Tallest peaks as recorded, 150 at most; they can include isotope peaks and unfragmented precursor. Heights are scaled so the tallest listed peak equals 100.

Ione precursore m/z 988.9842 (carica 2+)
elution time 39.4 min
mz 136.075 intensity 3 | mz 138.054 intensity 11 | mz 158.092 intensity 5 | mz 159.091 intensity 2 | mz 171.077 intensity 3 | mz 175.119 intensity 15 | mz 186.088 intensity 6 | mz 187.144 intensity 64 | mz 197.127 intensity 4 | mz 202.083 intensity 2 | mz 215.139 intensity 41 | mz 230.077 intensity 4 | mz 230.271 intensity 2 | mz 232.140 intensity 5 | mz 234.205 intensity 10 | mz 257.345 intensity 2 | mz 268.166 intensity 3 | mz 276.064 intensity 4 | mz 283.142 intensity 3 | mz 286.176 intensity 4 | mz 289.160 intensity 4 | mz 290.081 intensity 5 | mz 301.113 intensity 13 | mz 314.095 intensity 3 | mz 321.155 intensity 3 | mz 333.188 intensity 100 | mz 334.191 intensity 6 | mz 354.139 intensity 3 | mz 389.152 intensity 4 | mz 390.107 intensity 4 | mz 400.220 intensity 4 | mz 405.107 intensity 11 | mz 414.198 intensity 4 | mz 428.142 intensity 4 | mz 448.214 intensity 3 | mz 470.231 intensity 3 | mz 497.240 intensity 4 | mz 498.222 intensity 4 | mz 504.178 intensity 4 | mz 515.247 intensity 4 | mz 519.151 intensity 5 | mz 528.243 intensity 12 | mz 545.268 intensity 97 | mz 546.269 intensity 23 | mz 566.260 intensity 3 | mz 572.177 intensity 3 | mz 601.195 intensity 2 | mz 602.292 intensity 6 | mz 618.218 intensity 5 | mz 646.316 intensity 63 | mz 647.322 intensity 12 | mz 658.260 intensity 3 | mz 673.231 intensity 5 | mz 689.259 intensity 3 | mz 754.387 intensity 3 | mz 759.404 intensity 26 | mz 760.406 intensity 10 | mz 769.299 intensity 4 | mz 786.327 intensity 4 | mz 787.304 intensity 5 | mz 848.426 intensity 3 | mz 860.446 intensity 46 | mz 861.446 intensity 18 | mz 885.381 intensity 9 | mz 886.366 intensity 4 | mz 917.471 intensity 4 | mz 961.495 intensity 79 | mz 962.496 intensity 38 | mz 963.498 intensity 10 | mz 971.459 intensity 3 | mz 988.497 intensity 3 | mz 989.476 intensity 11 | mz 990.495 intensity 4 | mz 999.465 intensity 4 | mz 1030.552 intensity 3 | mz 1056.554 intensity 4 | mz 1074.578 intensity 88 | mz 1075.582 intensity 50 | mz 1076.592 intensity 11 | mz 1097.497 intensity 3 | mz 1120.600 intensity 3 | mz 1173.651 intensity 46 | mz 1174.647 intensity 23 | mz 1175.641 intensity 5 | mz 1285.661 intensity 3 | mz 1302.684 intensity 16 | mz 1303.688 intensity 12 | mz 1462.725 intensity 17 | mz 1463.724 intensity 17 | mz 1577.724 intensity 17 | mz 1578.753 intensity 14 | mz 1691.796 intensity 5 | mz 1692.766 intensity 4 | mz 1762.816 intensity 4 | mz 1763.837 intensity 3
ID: TLANDC[Carbamidomethyl]EVLTTLTPDTGR, probability 0.99
Modified residues: carbamidomethylation on C6 | Formula: C81H137N23O32S | Theoretical neutral mass: 1975.9521 Da | Bond coverage: 16 of 17 | From protein: 26S proteasome non-ATPase regulatory subunit 4 (PSMD4, P55036) | Neutral mass: 1975.954 Da
Fragment ions:
175.119 → y1
232.140 → y2
333.188 → y3
448.214 → y4
545.268 → y5
646.316 → y6
759.404 → y7
860.446 → y8
961.495 → y9
1074.578 → y10
1173.651 → y11
1302.684 → y12
1462.725 → y13
1691.796 → y15
1762.816 → y16
215.139 → b2
286.176 → b3
400.220 → b4
515.247 → b5
158.092 → y1-NH3
528.243 → y5-NH3
1285.661 → y12-NH3
197.127 → b2-H2O
268.166 → b3-H2O
497.240 → b5-H2O
498.222 → b5-NH3
885.381 → b8-H2O
886.366 → b8-NH3
187.144 → a2
186.088 → int(AN)
202.083 → int(ND-CO)
230.077 → int(ND)
276.064 → int(DC[Carbamidomethyl])
290.081 → int(C[Carbamidomethyl]E)
301.113 → int(AND)
389.152 → int(C[Carbamidomethyl]EV)
390.107 → int(NDC[Carbamidomethyl])
405.107 → int(DC[Carbamidomethyl]E)
414.198 → int(LAND)
504.178 → int(DC[Carbamidomethyl]EV)
519.151 → int(NDC[Carbamidomethyl]E)
334.191 → y3 iso1
546.269 → y5 iso1
647.322 → y6 iso1
760.406 → y7 iso1
861.446 → y8 iso1
962.496 → y9 iso1
963.498 → y9 iso2
1075.582 → y10 iso1
1076.592 → y10 iso2
1174.647 → y11 iso1
1175.641 → y11 iso2
1303.688 → y12 iso1
1463.724 → y13 iso1

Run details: Species: Homo sapiens. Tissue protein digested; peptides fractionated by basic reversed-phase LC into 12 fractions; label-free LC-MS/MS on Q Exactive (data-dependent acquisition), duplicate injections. These are HCD spectra.